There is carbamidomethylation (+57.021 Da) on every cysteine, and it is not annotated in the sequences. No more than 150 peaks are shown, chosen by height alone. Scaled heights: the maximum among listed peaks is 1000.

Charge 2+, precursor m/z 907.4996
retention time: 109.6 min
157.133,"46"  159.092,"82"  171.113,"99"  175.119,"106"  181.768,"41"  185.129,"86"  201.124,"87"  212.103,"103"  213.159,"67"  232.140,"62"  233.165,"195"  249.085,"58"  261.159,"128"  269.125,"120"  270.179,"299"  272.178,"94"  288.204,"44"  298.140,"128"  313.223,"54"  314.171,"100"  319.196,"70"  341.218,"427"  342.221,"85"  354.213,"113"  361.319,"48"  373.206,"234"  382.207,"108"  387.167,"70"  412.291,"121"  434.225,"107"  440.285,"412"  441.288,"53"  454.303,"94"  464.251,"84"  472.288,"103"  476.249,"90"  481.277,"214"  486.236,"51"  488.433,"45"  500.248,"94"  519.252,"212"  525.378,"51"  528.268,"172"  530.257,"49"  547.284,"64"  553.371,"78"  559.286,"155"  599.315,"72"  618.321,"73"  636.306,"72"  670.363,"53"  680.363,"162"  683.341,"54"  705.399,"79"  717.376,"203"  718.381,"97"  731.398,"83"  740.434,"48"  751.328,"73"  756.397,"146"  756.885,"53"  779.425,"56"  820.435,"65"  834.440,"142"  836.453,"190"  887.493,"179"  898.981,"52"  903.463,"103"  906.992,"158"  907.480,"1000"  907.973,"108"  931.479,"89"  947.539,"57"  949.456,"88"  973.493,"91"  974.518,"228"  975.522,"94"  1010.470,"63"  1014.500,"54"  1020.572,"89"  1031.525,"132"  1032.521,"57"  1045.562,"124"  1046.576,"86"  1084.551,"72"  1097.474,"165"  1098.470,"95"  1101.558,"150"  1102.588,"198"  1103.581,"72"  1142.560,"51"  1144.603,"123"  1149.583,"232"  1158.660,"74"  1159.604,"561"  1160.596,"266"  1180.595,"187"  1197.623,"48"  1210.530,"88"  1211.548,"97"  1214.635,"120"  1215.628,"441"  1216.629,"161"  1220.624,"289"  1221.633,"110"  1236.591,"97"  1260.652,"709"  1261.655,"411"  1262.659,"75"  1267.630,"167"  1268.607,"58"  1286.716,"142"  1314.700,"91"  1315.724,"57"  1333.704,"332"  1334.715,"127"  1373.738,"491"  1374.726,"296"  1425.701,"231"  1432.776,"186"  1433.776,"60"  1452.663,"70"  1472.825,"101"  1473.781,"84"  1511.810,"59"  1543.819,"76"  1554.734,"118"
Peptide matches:
#1 PNGLVIASLENYAPLSR (90%)
Modifications: none | Precursor error: +6.2 ppm | Backbone bonds with an ion: 9 of 16 | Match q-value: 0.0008 | Protein match: Cytochrome b-c1 complex subunit 2, mitochondrial (LOC100750822, G3IGA2) | Location: 44-60 | Specificity: one end was not made by the enzyme | Stretches of unproven order: P1-N2, S8-E10, N11-A13, P14-S16
Matched peaks: y1 at 175.12, b2 at 212.10, b3 at 269.13, a4 at 354.21, b4 at 382.21, b5-NH3 at 464.25, y4 at 472.29, b5 at 481.28, y7 at 820.44, parent-NH3 2+ at 898.98, y10 at 1149.58, y11 at 1220.62, y11 13C at 1221.63, y12 at 1333.70, y12 13C at 1334.72, y13 at 1432.78, y13 13C at 1433.78

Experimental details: The sample was sourced from Cricetulus griseus. Sample details: strain: CHO-K1 (monoclonal antibody producing); material: cells; medium: SFM-II; treatment: temperature shift to 31 °C. The peptides come from proteins digested with trypsin. For these measurements the instrument was Orbitrap Eclipse and fragmentation was done by HCD.